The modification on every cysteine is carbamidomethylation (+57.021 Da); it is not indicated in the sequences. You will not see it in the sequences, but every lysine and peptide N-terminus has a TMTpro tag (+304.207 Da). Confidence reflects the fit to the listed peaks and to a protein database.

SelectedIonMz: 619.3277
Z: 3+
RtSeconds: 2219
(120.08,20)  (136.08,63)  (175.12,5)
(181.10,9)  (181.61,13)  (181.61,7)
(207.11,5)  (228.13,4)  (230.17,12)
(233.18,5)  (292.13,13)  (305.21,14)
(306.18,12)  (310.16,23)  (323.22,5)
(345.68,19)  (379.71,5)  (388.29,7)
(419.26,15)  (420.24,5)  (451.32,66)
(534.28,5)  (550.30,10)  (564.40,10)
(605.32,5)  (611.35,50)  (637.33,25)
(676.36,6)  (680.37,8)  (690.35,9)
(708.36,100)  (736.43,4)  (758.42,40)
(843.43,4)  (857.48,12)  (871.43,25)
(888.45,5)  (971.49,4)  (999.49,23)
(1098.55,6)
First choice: NMSAYQVFCK
ID confidence: 99%
Calculated mass: 1854.9618 Da
Error: -0.3 ppm
Matched intensity: 78%
Bonds covered: 9 of 9
Protein match: HMG domain-containing protein 4 (HMGXB4, Q9UGU5)
Residues: 410-419
Protein's organism: Homo sapiens
Neutral mass: 1854.961 Da
Order taken from the database: none
Fragment ions:
mz,ion
451.32,y1+ +K
611.35,y2+ +C
306.18,y2++
758.42,y3+ +F
379.71,y3++
857.48,y4+ +V
419.26,b1+ +N
550.30,b2+ +M
637.33,b3+ +S
708.36,b4+ +A
871.43,b5+ +Y
999.49,b6+ +Q
1098.55,b7+ +V
690.35,b4-H2O+
680.37,a4+
843.43,a5+
971.49,a6+
228.13,internal QV
292.13,internal YQ
120.08,immonium F
136.08,immonium Y
305.21,whole tag

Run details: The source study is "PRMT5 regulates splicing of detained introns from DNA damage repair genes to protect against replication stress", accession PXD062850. Sample from Homo sapiens. Protease: trypsin. Data were collected with HCD fragmentation on Orbitrap Eclipse.